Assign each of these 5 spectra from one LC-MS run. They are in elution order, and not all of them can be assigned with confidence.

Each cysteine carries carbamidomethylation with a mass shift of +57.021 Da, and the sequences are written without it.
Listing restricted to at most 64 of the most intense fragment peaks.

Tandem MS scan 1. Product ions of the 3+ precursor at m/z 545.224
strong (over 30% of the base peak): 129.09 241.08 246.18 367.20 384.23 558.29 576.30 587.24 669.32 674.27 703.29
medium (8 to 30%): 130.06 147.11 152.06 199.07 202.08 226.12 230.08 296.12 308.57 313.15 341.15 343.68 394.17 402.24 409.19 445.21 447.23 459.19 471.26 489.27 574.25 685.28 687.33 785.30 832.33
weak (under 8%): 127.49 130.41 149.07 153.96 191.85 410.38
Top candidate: NDKSEEEQSSSS[Phospho]VK [0.85]; or NDKSEEEQSSS[Phospho]SVK [0.10]
These differ only in where the modification sits.
Ion assignments (top candidate):
mz,ion
576.30,y6-H3PO4
703.29,b6
674.27,y6
587.24,y5
246.18,y2
147.11,y1
489.27,y5-H3PO4
574.25,b5
230.08,b2
341.15,b3-NH3
785.30,y7-NH3
685.28,b6-H2O
402.24,y4-H3PO4
832.33,b7
202.08,a2
445.21,b4

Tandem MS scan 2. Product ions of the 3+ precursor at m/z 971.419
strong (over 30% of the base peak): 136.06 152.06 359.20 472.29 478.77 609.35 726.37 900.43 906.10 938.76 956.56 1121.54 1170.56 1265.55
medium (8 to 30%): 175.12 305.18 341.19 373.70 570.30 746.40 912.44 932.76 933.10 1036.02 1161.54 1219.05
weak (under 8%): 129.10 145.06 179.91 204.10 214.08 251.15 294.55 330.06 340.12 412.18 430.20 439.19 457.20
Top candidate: SGSGSVGNGSSRYS[Phospho]PSQNS[Phospho]PIHHIPSR [0.25]; or SGS[Phospho]GSVGNGSSRYSPSQNS[Phospho]PIHHIPSR [0.20]; or SGSGS[Phospho]VGNGSSRYSPSQNS[Phospho]PIHHIPSR [0.15]; or SGSGSVGNGS[Phospho]SRYSPSQNS[Phospho]PIHHIPSR [0.05]; or something unlisted [0.35]
These differ only in where the modification sits.
Ion assignments (top candidate):
mz,ion
359.20,y3
938.76,precursor-H3PO4+++
609.35,y5
1265.55,b14-H3PO4
726.37,y13-H3PO4++
478.77,y8++
472.29,y4
373.70,y6++
746.40,y6
570.30,y10-H3PO4++
175.12,y1
305.18,y5++
341.19,y3-H2O
457.20,b6-H2O
214.08,b3-H2O
145.06,b2
204.10,a3

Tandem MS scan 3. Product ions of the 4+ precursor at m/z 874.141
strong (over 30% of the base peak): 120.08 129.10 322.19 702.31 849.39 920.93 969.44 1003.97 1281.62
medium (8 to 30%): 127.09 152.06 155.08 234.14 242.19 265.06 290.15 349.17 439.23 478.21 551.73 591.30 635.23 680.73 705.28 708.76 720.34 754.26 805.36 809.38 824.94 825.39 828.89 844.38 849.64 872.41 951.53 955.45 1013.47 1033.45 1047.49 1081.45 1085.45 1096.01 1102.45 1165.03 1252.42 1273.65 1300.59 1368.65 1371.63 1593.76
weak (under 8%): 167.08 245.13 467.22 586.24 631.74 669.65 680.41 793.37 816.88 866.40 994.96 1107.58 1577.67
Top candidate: LKPGGVGAPSSSS[Phospho]PSPS[Phospho]PSARPGPPPSEEAMDFR [0.50]; or LKPGGVGAPSSS[Phospho]SPSPS[Phospho]PSARPGPPPSEEAMDFR [0.15]; or LKPGGVGAPS[Phospho]SSSPSPS[Phospho]PSARPGPPPSEEAMDFR [0.10]; or LKPGGVGAPSS[Phospho]SSPSPS[Phospho]PSARPGPPPSEEAMDFR [0.05]
These differ only in where the modification sits.
Ion assignments (top candidate):
mz,ion
920.93,y17++
1003.97,y19-H3PO4++
322.19,y2
120.08,immonium F
702.31,y19+++
955.45,y18-H3PO4++
439.23,internal PGGVGA
1371.63,b15-H2O
1096.01,y21-H3PO4++
872.41,y16++
1081.45,y9
828.89,y15++
242.19,b2
1047.49,y20-H3PO4++
680.41,b8
1107.58,b13-H3PO4
793.37,y14++
1577.67,b32-H2O++
866.40,b27+++

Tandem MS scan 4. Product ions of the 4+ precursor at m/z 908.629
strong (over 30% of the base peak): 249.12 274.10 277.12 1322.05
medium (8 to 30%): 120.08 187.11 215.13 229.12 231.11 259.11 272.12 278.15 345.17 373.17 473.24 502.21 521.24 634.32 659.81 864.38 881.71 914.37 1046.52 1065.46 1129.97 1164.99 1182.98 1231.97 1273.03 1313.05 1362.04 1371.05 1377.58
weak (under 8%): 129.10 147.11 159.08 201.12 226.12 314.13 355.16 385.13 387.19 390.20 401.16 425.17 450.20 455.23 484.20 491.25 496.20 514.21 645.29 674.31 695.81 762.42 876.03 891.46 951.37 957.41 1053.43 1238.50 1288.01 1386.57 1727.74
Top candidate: EFITGDVEPTDAESEWHS[Phospho]ENEEEEKLAGDMK [0.98]
Ion assignments:
mz,ion
277.12,b2
249.12,a2
274.10,internal TGD
278.15,y2
1065.46,y18-H3PO4++
914.37,y23+++
864.38,y15-H3PO4++
473.24,b4-H2O
259.11,b2-H2O
1129.97,y19-H3PO4++
521.24,y5
634.32,y6
272.12,internal GDV
120.08,immonium F
229.12,internal VE
373.17,internal TGDV
957.41,y16-H3PO4++
129.10,y1-H2O
390.20,b3
762.42,y7
450.20,y4
891.46,y8
147.11,y1
314.13,internal PTD
201.12,internal VE-CO
514.21,internal PTDAE
645.29,b6-H2O
159.08,internal TG
1727.74,y15-H3PO4
387.19,internal EEK
491.25,b4
401.16,internal GDVE

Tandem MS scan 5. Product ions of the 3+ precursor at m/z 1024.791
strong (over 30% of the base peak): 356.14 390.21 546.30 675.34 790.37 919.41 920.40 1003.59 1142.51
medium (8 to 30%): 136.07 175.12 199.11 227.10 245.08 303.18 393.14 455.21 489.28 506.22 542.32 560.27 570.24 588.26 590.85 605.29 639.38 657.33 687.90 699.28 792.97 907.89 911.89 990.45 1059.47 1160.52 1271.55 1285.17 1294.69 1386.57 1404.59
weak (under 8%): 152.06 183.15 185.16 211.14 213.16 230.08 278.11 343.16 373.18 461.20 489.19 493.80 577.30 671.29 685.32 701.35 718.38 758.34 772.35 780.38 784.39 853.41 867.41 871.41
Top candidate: VLDNYLTSPLPEEVDETS[Phospho]AEDEGVSQR [0.95]
Ion assignments:
mz,ion
390.21,y3
790.37,y7
546.30,y5
675.34,y6
356.14,internal PEE
919.41,y8
1059.47,y10-H3PO4
570.24,internal PEEVD
175.12,y1
227.10,internal PE
990.45,y9
455.21,internal PEEV
605.29,b5
1160.52,y11-H3PO4
588.26,b5-NH3
303.18,y2
393.14,internal DNY
699.28,internal PEEVDE
506.22,internal LDNY
1404.59,y13-H3PO4
657.33,y6-H2O
245.08,internal DE
199.11,internal PE-CO
489.28,y4
701.35,b6-NH3
185.16,a2
718.38,b6
343.16,internal LDN
230.08,internal DN
373.18,y3-NH3
772.35,y7-H2O
278.11,internal NY
577.30,a5
183.15,internal PL-CO
211.14,internal PL
213.16,b2

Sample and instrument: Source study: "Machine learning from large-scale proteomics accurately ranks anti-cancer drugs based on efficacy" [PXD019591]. Sample organism: Homo sapiens. Sample details: material: cancer cell line. For digestion, trypsin was used. The measurements were made on Q Exactive Plus.